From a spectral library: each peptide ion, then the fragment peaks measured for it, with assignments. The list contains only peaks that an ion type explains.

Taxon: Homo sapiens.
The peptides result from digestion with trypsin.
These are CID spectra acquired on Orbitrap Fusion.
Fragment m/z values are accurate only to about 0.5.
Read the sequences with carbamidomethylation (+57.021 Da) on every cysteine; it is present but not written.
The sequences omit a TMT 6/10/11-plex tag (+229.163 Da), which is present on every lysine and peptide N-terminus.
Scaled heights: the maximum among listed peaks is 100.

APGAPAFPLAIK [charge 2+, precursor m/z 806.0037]
376.29 <100.0> [y1]
377.16 <3.2> [y1 iso1]
489.32 <73.3> [y2]
526.22 <6.9> [b4]
560.42 <88.9> [y3]
623.34 <15.7> [b5]
673.45 <57.1> [y4]
674.44 <3.8> [y4 iso1]
797.07 <13.0> [precursor-H2O 2+]
823.52 <9.7> [b7-H2O]
938.51 <34.3> [b8]
939.53 <4.2> [b8 iso1]
988.59 <38.9> [y7]
989.50 <3.4> [y7 iso1]
1033.57 <4.9> [b9-H2O]
1051.56 <45.2> [b9]
1052.57 <7.2> [b9 iso1]
1122.59 <48.0> [b10]
1123.56 <5.3> [b10 iso1]
1217.61 <4.5> [b11-H2O]
1235.65 <76.9> [b11]
1236.58 <9.2> [b11 iso1]
Certainty: 95%

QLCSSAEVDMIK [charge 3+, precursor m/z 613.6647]
376.26 <100.0> [y1]
377.23 <19.4> [y1 iso1]
489.34 <22.3> [y2]
490.32 <8.6> [y2 iso1]
503.44 <17.8> [b7 2+]
518.26 <11.1> [y7 2+]
595.90 <9.2> [y9-H2O 2+]
602.30 <19.2> [y3-H2O]
604.99 <57.1> [y9 2+]
620.45 <5.6> [y3]
631.44 <4.7> [b3]
676.12 <52.2> [b10 2+]
717.42 <4.1> [y4-H2O]
732.68 <90.9> [b11 2+]
735.44 <12.0> [y4]
736.39 <7.2> [y4 iso1]
741.39 <14.5> [y11 2+]
834.61 <3.8> [y5]
Certainty: 99%

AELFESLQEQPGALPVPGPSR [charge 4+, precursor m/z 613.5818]
257.33 <31.5> [y5 2+]
355.32 <38.1> [y7 2+]
411.86 <12.0> [y8 2+]
416.10 <10.9> [y4]
495.36 <5.7> [y5-H2O]
513.24 <92.1> [y5]
514.23 <22.7> [y5 iso1]
524.44 <22.9> [y11 2+]
588.49 <31.4> [y12 2+]
639.02 <34.3> [b9 2+]
652.98 <24.5> [y13 2+]
690.28 <5.5> [b4]
702.89 <22.2> [b10 2+]
709.33 <89.8> [y7]
710.36 <35.9> [y7 iso1]
717.04 <43.4> [y14 2+]
779.96 <11.4> [b12 2+]
806.50 <12.1> [b13-H2O 2+]
815.54 <97.0> [b13 2+]
819.40 <10.4> [b5]
872.14 <100.0> [b14 2+]
888.45 <8.0> [b6-H2O]
906.45 <12.4> [b6]
920.54 <5.4> [b15 2+]
970.14 <18.6> [b16 2+]
1019.49 <7.6> [b7]
1020.51 <5.9> [b7 iso1]
1404.62 <12.4> [b10]
1405.65 <8.1> [b10 iso1]
Certainty: 99%

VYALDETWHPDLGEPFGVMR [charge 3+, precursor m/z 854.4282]
609.40 <9.2> [y11 2+ or y5]
672.93 <44.3> [b9 2+]
676.50 <4.7> [b4]
677.79 <12.7> [y12 2+]
706.33 <28.0> [y6]
707.34 <10.0> [y6 iso1]
778.91 <12.8> [b11 2+]
791.41 <26.4> [b5]
792.44 <11.0> [b5 iso1]
821.53 <11.9> [y14 2+]
835.60 <19.5> [b12 2+]
886.06 <19.8> [y15 2+]
892.46 <12.4> [y8 or a6]
920.51 <11.7> [b6]
921.40 <5.0> [b6 iso1]
928.65 <29.4> [b14 2+]
1003.50 <11.9> [b7-H2O]
1004.48 <8.2> [b7-H2O iso1]
1005.49 <15.9> [y9]
1006.47 <8.4> [y9 iso1]
1021.49 <19.1> [b7]
1022.57 <10.5> [b7 iso1]
1079.04 <10.6> [b17 2+]
1120.50 <6.6> [y10]
1189.54 <18.5> [b8-H2O]
1190.53 <9.0> [b8-H2O iso1]
1207.61 <18.6> [b8]
1208.54 <12.7> [b8 iso1]
1217.54 <100.0> [y11]
1218.57 <70.5> [y11 iso1]
1344.61 <6.7> [b9]
1345.71 <6.4> [b9 iso1]
1354.59 <6.7> [y12]
Certainty: 99%